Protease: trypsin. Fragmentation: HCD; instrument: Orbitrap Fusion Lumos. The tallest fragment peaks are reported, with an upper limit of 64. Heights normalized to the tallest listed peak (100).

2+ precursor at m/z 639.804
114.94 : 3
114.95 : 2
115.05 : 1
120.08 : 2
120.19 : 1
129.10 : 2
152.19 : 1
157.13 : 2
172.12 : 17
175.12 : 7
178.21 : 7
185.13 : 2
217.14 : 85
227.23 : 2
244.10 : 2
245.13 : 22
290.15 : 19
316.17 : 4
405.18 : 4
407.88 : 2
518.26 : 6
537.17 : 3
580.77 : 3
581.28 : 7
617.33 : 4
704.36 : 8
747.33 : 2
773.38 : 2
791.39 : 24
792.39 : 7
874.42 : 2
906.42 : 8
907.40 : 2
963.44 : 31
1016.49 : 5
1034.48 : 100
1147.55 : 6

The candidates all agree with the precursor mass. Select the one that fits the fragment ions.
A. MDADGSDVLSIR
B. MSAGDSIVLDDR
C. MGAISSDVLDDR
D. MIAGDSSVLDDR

MIAGDSSVLDDR, listed as D. Matched b and y ion counts: 2 for A, 7 for B, 8 for C and 14 for D.

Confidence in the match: 99%
Fragment annotation: 1034.48 y10+, 217.14 a2+, 963.44 y9+, 791.39 y7+, 245.13 b2+, 290.15 y2+, 704.36 y6+, 906.42 y8+, 175.12 y1+, 518.26 y4+, 1147.55 y11+, 316.17 b3+, 617.33 y5+, 405.18 y3+, 773.38 y7-H2O+, 874.42 b9+